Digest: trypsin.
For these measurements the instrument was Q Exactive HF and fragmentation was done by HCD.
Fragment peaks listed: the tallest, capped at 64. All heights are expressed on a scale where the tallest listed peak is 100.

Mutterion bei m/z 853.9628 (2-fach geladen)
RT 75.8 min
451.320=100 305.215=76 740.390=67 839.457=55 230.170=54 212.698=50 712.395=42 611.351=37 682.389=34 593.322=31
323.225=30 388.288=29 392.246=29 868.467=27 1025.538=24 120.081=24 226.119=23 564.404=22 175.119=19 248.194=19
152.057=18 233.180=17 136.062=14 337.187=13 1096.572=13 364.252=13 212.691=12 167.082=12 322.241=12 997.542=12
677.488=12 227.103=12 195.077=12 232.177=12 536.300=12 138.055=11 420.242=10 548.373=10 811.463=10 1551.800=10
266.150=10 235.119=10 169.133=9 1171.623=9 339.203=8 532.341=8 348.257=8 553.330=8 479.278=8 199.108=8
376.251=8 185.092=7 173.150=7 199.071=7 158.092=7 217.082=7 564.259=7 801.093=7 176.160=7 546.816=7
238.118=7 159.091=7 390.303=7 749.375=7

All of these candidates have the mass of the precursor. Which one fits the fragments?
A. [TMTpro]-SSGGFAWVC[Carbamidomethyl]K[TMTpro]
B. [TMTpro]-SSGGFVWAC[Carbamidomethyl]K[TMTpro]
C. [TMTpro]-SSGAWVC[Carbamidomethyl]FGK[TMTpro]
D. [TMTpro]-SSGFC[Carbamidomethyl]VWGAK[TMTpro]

The answer is [TMTpro]-SSGGFVWAC[Carbamidomethyl]K[TMTpro], option B. Matched b and y fragment ions: 9 for A, 13 for B, 5 for C and 5 for D.

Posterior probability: 99%
Fragment assignments:
451.320	y1
305.215	cleaved tag
740.390	b5
839.457	b6
712.395	a5
611.351	y2
682.389	y3
593.322	b4
392.246	b1
868.467	y4
1025.538	b7
120.081	F immonium
1096.572	b8
364.252	a1
997.542	a7
536.300	b3
811.463	a6
1171.623	y7
479.278	b2
159.091	W immonium